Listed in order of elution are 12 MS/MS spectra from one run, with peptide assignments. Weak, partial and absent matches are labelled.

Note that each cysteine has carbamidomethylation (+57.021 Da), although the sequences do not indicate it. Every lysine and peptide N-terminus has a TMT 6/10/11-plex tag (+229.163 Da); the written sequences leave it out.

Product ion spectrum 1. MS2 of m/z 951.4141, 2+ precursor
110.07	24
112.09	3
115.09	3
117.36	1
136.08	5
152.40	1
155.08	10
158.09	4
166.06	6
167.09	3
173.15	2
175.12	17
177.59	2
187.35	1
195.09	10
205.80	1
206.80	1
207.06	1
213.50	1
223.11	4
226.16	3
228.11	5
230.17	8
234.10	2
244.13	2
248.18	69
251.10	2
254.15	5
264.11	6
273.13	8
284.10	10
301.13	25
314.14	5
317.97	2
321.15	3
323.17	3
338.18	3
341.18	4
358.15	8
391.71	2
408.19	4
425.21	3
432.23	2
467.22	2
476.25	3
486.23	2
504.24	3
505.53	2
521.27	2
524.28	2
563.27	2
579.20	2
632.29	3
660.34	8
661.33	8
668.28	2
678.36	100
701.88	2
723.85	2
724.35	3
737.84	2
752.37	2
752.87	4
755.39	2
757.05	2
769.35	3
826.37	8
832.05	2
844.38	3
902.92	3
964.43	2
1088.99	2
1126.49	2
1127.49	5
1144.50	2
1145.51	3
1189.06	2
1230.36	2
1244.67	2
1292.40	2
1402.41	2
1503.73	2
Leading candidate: YHGHS[+79.9663]MSDPGVSYR
Estimated probability: 0.50
Next best: YHGHSMS[+79.9663]DPGVSYR, probability 0.40
Ions assigned (best match):
y1 175.12
y2 338.18
y3 425.21
y4 524.28
y6 678.36
y1-NH3 158.09
y2-NH3 321.15
y3-NH3 408.19
y6-H2O 660.34
y6-NH3 661.33
b8-H3PO4 1126.49
int. GVS 244.13
int. PGV 254.15
int. PGVS 341.18
int. PGVSY 504.24
immonium H 110.07
immonium R-NH3 112.09
immonium Y 136.08
whole tag 230.17

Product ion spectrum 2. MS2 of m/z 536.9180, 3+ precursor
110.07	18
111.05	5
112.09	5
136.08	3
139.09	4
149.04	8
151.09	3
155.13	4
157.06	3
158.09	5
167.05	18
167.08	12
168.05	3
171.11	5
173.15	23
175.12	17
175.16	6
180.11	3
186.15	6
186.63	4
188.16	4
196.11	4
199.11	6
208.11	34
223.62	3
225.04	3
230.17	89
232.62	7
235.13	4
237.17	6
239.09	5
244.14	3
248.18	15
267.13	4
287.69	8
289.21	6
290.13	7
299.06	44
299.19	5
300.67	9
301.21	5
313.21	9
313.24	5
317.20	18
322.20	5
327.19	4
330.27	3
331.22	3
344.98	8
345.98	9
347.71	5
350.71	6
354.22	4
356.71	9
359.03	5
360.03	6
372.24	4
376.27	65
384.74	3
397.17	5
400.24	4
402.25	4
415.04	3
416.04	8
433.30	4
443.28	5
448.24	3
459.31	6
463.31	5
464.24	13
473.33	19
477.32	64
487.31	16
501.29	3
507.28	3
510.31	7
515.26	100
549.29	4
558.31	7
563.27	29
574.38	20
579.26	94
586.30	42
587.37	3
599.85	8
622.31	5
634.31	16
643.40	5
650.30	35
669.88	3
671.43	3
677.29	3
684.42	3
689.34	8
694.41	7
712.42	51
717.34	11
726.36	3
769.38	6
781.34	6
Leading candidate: SM[+15.9949]DAMSS[+79.9663]PTK
Estimated probability: 0.95
Next best: SM[+15.9949]DAMS[+79.9663]SPTK, probability 0.05
Ions assigned (best match):
y1 376.27
y2 477.32
y3 574.38
y3(2+) 287.69
b1 317.20
b2 464.24
b3 579.26
b4 650.30
b5 781.34
y2-H2O 459.31
y4-H3PO4 643.40
y4-H3PO4(2+) 322.20
b2-CH4SO 400.24
b3-CH4SO 515.26
b4-CH4SO 586.30
b5-CH4SO 717.34
a1 289.21
a4 622.31
whole tag 230.17

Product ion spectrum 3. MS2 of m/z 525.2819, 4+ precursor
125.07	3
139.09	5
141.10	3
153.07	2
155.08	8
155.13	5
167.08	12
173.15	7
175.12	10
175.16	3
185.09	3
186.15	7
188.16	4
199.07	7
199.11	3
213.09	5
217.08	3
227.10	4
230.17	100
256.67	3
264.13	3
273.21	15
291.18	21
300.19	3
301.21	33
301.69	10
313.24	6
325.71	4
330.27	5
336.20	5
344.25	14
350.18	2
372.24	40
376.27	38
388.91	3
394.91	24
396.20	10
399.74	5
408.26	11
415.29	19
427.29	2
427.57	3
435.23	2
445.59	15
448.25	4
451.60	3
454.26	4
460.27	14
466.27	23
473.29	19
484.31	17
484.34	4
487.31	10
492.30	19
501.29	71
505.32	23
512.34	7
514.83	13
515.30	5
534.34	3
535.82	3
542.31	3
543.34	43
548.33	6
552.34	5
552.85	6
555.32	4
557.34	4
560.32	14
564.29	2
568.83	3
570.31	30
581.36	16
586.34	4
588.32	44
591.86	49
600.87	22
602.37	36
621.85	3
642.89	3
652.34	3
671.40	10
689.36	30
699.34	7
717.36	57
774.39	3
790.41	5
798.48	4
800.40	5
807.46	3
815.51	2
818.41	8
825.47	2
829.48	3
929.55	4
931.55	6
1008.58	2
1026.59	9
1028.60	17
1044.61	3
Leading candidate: AAESETPGKS[+79.9663]PEK
Estimated probability: 0.99
Ions assigned:
y1 376.27
y2 505.32
y3 602.37
y3(2+) 301.69
y7(3+) 427.57
b1 301.21
b2 372.24
b3 501.29
b4 588.32
b5 717.36
b6 818.41
y2-H2O 487.31
y4-H3PO4 671.40
y4-H3PO4(2+) 336.20
y5-H3PO4(2+) 514.83
y6-H3PO4(2+) 543.34
y7-H3PO4(2+) 591.86
y10-H2O(2+) 790.41
b4-H2O 570.31
b5-H2O 699.34
b6-H2O 800.40
a1 273.21
a2 344.25
a3 473.29
a4 560.32
a5 689.36
int. PG 155.08
int. ES-H2O 199.07
int. TP 199.11
int. ES 217.08
int. PE 227.10
int. GK 415.29
int. PGK 512.34
whole tag 230.17

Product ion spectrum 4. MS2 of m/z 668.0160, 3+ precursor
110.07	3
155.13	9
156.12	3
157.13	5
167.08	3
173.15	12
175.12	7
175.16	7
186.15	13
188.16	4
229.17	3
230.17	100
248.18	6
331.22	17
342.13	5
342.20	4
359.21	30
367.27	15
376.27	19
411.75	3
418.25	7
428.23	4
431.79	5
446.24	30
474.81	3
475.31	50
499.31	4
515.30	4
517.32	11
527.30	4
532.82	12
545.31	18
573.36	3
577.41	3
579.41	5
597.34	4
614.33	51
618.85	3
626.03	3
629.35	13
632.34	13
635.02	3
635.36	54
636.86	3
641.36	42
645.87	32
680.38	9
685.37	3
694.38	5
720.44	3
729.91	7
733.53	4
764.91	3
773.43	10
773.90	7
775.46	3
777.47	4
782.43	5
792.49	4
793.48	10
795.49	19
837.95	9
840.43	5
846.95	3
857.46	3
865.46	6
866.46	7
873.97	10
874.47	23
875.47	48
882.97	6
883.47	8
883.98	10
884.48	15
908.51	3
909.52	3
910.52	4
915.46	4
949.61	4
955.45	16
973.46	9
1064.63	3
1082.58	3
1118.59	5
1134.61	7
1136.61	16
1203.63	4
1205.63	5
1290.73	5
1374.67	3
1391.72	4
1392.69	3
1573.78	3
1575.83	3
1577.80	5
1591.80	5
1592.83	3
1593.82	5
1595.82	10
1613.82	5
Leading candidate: ESVS[+79.9663]PEDSEKK
Estimated probability: 0.99
Ions assigned:
y1 376.27
y2 733.53
y2(2+) 367.27
y3(2+) 431.79
y4 949.61
y4(2+) 475.31
y5 1064.63
y5(2+) 532.82
y6(2+) 597.34
y7 1290.73
y7(2+) 645.87
b1 359.21
b2 446.24
b3 545.31
y7-H2O(2+) 636.86
y8-H3PO4(2+) 680.38
y9-H3PO4(2+) 729.91
y10-H3PO4(2+) 773.43
b2-H2O 428.23
b3-H2O 527.30
b4-H3PO4 614.33
b6-H3PO4 840.43
b7-H3PO4 955.45
a1 331.22
a2 418.25
a3 517.32
prec-H3PO4(3+) 635.36
int. PED 342.13
int. PEDSEK 915.46
whole tag 230.17

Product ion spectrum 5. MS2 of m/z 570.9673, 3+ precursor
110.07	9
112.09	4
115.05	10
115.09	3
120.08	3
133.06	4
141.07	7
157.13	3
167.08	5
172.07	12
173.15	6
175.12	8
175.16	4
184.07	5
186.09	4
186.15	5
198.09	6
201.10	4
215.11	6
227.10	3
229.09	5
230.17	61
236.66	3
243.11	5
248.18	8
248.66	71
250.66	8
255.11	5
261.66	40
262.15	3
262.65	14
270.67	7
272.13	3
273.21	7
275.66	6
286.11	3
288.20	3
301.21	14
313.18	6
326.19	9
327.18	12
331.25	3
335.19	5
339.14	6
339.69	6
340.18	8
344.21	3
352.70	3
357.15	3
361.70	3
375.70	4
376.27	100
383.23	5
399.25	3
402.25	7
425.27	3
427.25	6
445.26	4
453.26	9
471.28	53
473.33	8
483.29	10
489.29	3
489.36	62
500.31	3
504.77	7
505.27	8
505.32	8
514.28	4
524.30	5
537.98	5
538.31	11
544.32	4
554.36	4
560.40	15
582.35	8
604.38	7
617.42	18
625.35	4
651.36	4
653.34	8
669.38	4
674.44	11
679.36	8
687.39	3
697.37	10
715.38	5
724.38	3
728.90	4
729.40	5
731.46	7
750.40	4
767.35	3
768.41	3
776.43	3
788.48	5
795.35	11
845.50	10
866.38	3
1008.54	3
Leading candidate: ATS[+79.9663]PEAGGGGGALK
Estimated probability: 0.99
Ions assigned:
y1 376.27
y2 489.36
y3 560.40
y4 617.42
y5 674.44
y6 731.46
y7 788.48
y8 845.50
b1 301.21
b2 402.25
b5 795.35
b6 866.38
b3-H3PO4 471.28
b5-H3PO4 697.37
b6-H3PO4 768.41
a1 273.21
a5 767.35
int. GGG 172.07
int. AGG 186.09
int. GGGG 229.09
int. AGGG 243.11
whole tag 230.17

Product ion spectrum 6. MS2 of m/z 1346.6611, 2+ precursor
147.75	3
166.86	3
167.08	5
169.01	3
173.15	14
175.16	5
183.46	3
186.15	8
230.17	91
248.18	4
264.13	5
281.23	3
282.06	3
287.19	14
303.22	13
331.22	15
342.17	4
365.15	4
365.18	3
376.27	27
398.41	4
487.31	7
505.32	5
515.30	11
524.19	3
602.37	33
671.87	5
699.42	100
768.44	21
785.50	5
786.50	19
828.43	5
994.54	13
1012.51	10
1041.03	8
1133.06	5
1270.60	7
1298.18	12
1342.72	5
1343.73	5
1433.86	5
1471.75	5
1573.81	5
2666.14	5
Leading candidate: TPSPKEEDEEPES[+79.9663]PPEK
Estimated probability: 0.99
Ions assigned:
y1 376.27
y2 505.32
y3 602.37
y4 699.42
b1 331.22
b3 515.30
b8 1342.72
b8(2+) 671.87
b9 1471.75
y5-H3PO4 768.44
y7-H3PO4 994.54
a1 303.22
a3 487.31
int. PKEED 828.43
whole tag 230.17
b8 M+1 1343.73

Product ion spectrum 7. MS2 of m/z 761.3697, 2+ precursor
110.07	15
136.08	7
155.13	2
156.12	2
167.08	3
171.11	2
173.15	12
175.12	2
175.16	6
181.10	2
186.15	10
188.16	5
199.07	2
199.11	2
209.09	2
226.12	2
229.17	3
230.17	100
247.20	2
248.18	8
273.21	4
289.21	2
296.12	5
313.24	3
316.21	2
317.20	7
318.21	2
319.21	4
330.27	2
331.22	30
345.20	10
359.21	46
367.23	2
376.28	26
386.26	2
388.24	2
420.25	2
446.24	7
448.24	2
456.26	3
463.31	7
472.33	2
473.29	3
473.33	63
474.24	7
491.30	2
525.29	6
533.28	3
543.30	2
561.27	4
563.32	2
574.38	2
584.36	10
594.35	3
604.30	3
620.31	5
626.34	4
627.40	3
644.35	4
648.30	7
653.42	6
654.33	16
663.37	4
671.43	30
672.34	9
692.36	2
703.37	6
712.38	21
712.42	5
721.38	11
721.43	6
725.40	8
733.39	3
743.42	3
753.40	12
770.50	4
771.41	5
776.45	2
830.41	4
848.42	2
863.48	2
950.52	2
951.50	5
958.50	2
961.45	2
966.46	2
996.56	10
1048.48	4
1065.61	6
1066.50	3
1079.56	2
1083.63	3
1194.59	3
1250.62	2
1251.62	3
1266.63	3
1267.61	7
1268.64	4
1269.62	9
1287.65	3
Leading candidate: DESSLS[+79.9663]MSK
Estimated probability: 0.98
Ions assigned:
y1 376.28
y2 463.31
y3 594.35
b1 345.20
b2 474.24
b3 561.27
b4 648.30
y4-H3PO4 663.37
y5-H3PO4 776.45
y6-H3PO4 863.48
y7-H3PO4 950.52
y8-H3PO4 1079.56
b6-H3PO4 830.41
a1 317.20
a2 446.24
a3 533.28
a4 620.31
prec-H3PO4(2+) 712.38
whole tag 230.17

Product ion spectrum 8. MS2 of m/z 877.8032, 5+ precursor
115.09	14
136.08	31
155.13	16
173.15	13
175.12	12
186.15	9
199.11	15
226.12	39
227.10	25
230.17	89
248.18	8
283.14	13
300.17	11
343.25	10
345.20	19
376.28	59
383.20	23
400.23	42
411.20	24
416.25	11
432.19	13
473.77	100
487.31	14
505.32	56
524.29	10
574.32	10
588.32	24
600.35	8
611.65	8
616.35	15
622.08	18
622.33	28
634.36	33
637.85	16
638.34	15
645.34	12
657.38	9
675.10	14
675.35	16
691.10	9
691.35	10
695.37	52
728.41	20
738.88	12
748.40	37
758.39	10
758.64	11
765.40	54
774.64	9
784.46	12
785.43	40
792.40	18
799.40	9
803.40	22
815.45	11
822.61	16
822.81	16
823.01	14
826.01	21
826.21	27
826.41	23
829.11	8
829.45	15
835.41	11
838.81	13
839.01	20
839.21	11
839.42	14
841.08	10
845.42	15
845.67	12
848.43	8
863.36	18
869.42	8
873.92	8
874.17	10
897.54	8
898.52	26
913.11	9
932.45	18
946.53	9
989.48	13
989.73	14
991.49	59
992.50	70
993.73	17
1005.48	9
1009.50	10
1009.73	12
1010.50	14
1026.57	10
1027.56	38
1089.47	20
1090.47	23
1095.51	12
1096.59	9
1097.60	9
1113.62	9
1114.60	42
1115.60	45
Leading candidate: DKEDTQVDSEARPM[+15.9949]KDET[+79.9663]FGEYS[+79.9663]DNEEK
Estimated probability: 0.85
Next best: DKEDTQVDSEARPM[+15.9949]KDETFGEY[+79.9663]S[+79.9663]DNEEK, probability 0.10
Ions assigned (best match):
y1 376.28
y2 505.32
y3 634.36
y4 748.40
b1 345.20
b3(2+) 416.25
b4 946.53
b4(2+) 473.77
b5(2+) 524.29
b6(2+) 588.32
b7(2+) 637.85
b8(2+) 695.37
b9(2+) 738.88
b10(2+) 803.40
b12(3+) 611.65
y2-H2O 487.31
y3-H2O 616.35
y5-H2O 845.42
y6-H3PO4 932.45
y7-H3PO4 1095.51
immonium Y 136.08
whole tag 230.17

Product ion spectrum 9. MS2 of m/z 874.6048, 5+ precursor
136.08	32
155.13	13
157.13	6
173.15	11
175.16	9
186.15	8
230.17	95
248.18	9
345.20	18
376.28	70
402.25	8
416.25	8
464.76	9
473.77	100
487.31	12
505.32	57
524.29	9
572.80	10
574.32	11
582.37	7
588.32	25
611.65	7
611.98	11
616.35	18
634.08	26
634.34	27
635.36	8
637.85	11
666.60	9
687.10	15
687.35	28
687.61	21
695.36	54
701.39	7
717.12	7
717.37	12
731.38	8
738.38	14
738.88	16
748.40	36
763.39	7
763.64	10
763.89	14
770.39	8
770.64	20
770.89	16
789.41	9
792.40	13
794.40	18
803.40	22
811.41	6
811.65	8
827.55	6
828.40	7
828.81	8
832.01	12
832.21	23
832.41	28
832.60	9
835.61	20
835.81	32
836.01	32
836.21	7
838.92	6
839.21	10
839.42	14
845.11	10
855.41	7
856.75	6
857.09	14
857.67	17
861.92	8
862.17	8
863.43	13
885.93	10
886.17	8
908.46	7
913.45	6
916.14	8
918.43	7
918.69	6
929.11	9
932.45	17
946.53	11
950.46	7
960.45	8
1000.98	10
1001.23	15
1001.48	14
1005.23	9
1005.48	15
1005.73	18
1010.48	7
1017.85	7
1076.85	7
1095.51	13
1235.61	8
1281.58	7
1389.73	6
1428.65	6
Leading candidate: DKEDTQVDSEARPMKDET[+79.9663]FGEYS[+79.9663]DNEEK
Estimated probability: 0.95
Ions assigned:
y1 376.28
y2 505.32
y4 748.40
y5 863.43
b1 345.20
b3(2+) 416.25
b4 946.53
b4(2+) 473.77
b5(2+) 524.29
b6(2+) 588.32
b7(2+) 637.85
b8 1389.73
b8(2+) 695.36
b9(2+) 738.88
b10(2+) 803.40
b11(2+) 838.92
b12(3+) 611.65
b16(3+) 845.11
y2-H2O 487.31
y3-H2O 616.35
y4-NH3 731.38
y6-H3PO4 932.45
y7-H3PO4 1095.51
y9-H3PO4 1281.58
y10-H3PO4 1428.65
b4-H2O(2+) 464.76
b10-H2O(2+) 794.40
b12-NH3(2+) 908.46
int. PMKD 701.39
immonium Y 136.08
whole tag 230.17
b12(3+) M+1 611.98

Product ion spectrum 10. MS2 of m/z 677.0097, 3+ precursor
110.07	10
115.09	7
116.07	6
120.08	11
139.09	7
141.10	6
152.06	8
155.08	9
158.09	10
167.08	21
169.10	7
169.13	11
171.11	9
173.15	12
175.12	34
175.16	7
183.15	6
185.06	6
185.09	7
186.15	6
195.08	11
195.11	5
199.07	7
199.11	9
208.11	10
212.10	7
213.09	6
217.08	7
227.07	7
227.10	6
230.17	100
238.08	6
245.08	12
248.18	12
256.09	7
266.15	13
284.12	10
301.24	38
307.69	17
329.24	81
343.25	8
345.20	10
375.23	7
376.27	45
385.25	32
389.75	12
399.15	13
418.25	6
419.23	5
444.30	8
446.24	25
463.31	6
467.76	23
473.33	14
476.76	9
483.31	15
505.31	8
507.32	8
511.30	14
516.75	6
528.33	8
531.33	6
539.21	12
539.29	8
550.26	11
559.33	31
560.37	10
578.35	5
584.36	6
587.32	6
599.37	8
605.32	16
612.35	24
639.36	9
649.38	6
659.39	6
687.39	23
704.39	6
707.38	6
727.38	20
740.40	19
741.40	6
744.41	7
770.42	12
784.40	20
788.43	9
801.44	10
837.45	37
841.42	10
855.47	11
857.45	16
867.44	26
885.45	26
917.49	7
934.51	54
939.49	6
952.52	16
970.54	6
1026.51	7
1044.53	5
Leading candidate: DTLQTVSSS[+79.9663]PVTEISR
Estimated probability: 0.65
Next best: DTLQTVS[+79.9663]SSPVTEISR, probability 0.20; DTLQTVSS[+79.9663]SPVTEISR, probability 0.10
Ions assigned (best match):
y1 175.12
y3 375.23
y5 605.32
y6 704.39
y7 801.44
b1 345.20
b2 446.24
b3 559.33
b4 687.39
b5 788.43
y1-NH3 158.09
b5-H2O 770.42
b8-NH3 1044.53
a2 418.25
a3 531.33
a4 659.39
whole tag 230.17

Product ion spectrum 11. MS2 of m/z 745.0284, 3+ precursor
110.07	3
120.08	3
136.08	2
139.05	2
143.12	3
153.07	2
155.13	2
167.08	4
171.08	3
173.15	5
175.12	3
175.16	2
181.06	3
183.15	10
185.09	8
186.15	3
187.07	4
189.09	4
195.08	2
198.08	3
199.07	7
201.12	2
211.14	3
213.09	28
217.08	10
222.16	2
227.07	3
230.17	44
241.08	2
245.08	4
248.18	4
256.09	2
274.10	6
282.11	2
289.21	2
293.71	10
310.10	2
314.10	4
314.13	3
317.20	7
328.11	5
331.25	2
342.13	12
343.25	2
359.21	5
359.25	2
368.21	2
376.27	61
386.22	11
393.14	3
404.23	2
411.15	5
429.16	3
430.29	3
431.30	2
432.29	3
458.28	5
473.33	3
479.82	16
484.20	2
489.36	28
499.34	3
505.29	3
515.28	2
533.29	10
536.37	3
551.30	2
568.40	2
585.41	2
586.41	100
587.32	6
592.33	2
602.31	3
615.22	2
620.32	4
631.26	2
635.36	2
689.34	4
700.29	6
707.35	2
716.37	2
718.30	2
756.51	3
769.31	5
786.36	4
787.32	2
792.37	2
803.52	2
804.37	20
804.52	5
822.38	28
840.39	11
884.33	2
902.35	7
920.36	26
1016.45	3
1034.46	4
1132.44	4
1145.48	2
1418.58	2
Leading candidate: SS[+79.9663]FSSDPDESEGIPLK
Estimated probability: 0.85
Next best: SSFS[+79.9663]SDPDESEGIPLK, probability 0.10
Ions assigned (best match):
y1 376.27
y2 489.36
y3 586.41
y3(2+) 293.71
y5 756.51
b1 317.20
b2 484.20
b3 631.26
b4 718.30
b6 920.36
b8 1132.44
y1-NH3 359.25
y3-H2O 568.40
b2-H3PO4 386.22
b3-H3PO4 533.29
b4-H3PO4 620.32
b4-H2O 700.29
b5-H3PO4 707.35
b5-H2O 787.32
b6-H3PO4 822.38
b6-H2O 902.35
b8-H3PO4 1034.46
a1 289.21
int. IP-CO 183.15
int. DP-CO 185.09
int. EG 187.07
int. ES-CO 189.09
int. ES-H2O 199.07
int. IP 211.14
int. DP 213.09
int. ES 217.08
int. DE-H2O 227.07
int. DE 245.08
int. SEG-H2O 256.09
int. SEG 274.10
int. DPD 328.11
int. PDE 342.13
int. PDES 429.16
int. PDESEG 615.22
immonium F 120.08
whole tag 230.17

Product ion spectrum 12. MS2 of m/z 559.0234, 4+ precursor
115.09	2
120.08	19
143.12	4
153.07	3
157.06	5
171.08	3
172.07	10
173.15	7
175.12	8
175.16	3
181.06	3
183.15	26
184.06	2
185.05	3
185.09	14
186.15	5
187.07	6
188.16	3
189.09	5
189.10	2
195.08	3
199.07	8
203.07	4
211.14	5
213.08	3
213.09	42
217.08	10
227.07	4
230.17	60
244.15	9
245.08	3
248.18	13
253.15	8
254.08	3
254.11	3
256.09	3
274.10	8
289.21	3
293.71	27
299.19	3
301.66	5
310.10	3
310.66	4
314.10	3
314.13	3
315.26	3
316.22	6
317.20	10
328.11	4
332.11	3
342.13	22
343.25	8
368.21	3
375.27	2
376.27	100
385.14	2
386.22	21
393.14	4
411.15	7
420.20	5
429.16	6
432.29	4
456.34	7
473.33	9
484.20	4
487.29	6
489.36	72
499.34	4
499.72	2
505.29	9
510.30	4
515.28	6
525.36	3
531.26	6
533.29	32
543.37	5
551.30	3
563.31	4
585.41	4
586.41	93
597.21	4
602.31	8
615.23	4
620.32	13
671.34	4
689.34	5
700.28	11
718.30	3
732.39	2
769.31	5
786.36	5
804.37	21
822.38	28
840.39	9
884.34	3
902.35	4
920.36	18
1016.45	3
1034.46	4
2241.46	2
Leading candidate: SS[+79.9663]FSSDPDESEGIPLK
Estimated probability: 0.90
Ions assigned:
y1 376.27
y2 489.36
y3 586.41
y3(2+) 293.71
b1 317.20
b2 484.20
b4 718.30
b6 920.36
b2-H3PO4 386.22
b3-H3PO4 533.29
b4-H3PO4 620.32
b4-H2O 700.28
b6-H3PO4 822.38
b6-H2O 902.35
b8-H3PO4 1034.46
a1 289.21
int. IP-CO 183.15
int. SD-H2O 185.05
int. DP-CO 185.09
int. EG 187.07
int. ES-CO 189.09
int. ES-H2O 199.07
int. SD 203.07
int. IP 211.14
int. DP 213.09
int. ES 217.08
int. DE-H2O 227.07
int. DE 245.08
int. SEG-H2O 256.09
int. SEG 274.10
int. DES-H2O 314.10
int. DPD 328.11
int. DES 332.11
int. PDE 342.13
int. PDES 429.16
int. PDESEG 615.23
immonium F 120.08
whole tag 230.17

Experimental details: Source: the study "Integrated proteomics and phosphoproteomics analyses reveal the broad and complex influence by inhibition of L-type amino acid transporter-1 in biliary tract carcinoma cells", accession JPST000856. Sample: Homo sapiens. Recorded for this sample: strain: HuCCT1; material: biliary tract cancer cells; extract: IMAC phosphopeptide enrichment. The digestion used trypsin. MS instrument: Q Exactive.